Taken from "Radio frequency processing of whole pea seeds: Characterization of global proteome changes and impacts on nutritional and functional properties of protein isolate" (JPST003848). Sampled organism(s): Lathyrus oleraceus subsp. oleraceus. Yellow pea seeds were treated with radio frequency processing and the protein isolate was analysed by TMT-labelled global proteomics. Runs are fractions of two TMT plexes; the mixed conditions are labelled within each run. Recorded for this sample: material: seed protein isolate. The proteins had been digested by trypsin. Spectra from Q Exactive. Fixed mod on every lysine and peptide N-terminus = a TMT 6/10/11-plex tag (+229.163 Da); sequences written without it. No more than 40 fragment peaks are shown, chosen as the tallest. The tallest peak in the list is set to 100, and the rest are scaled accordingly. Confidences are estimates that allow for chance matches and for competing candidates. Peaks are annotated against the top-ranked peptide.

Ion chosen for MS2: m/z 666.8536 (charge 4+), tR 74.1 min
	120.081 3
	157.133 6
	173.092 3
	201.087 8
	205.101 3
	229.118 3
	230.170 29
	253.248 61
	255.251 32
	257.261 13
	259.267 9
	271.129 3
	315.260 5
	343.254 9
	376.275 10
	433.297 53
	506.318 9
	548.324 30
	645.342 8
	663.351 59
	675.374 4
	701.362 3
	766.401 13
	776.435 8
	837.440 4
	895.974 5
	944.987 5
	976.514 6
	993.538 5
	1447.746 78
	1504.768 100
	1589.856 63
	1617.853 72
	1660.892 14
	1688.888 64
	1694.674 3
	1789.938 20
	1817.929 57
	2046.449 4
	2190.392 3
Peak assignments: {"y1": 376.28, "y2": 433.30, "y3": 548.32, "y4": 663.35, "y5": 776.44, "y7": 976.51, "b1": 343.25, "b2": 506.32, "b4": 766.40, "b5": 837.44, "b6": 993.54, "b10": 1447.75, "b11": 1504.77, "b12": 1617.85, "b13": 1688.89, "b14": 1817.93, "b15(2+)": 944.99, "y4-18": 645.34, "a1": 315.26, "a12": 1589.86, "a13": 1660.89, "a14": 1789.94, "internal EA-28": 173.09, "internal EA": 201.09, "internal ID": 229.12, "tag ion": 230.17}
Candidate: LYMEARPLEDGLAEAIDDGK 99%
PTMs: only the fixed ones | Molecular formula: C111[13C]8H192N26[15N]2O38S | Measured neutral mass: 2663.385 Da | Order not fixed by the main ion series: M3-E4, P7-D10